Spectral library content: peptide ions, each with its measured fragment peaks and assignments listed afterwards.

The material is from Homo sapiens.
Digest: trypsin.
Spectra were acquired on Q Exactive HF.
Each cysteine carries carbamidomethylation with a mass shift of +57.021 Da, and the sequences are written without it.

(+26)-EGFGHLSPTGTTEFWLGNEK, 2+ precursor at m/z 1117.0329
(1679.825 | 5) y15
(1674.741 | 3)
(1567.726 | 14)
(1566.745 | 27) y14
(1488.649 | 4)
(1487.675 | 10) b14
(1479.718 | 30) y13
(1341.601 | 5) b13 isotope
(1340.606 | 4) b13
(1281.577 | 3)
(1123.538 | 4) y9
(1108.510 | 5) precursor-NH3++
(1108.022 | 12) precursor-H2O++
(1039.506 | 3) y19++
(1022.485 | 3) y8
(996.672 | 3)
(996.434 | 2)
(920.413 | 3)
(908.954 | 3) y16++
(893.441 | 14) y7
(754.351 | 39) b7
(747.377 | 3)
(746.384 | 25) y6
(736.339 | 19) b7-H2O
(729.353 | 3) y6-NH3
(728.369 | 3) y6-H2O
(726.359 | 5) a7
(667.321 | 43) b6
(661.806 | 4) b13-H2O++
(649.300 | 4) b6-H2O
(639.324 | 12) a6
(560.305 | 34) y5
(554.236 | 100) b5
(536.228 | 9) b5-H2O
(526.241 | 48) a5
(508.232 | 10)
(447.220 | 44) y4
(430.193 | 5) y4-NH3
(412.180 | 4)
(390.198 | 3) y3
(373.172 | 4) y3-NH3
(360.154 | 4) b3
(338.182 | 3) int(HLS)
(306.032 | 4)
(286.440 | 2)
(276.157 | 5) y2
(258.145 | 5) y2-H2O
(251.151 | 10) int(HL)
(238.671 | 2)
(236.055 | 2)
(223.157 | 2) int(HL-CO)
(213.547 | 2)
(213.087 | 4) b2
(195.088 | 3) int(GH)
(167.093 | 14) int(GH-CO)
(159.092 | 16) imm W
(147.113 | 4) y1
(130.086 | 2) y1-NH3
(130.066 | 2)
(129.103 | 9) y1-H2O
(120.081 | 9) imm F
(117.616 | 2)
(110.072 | 35) imm H
(103.083 | 2)
Reliability: probable, 90%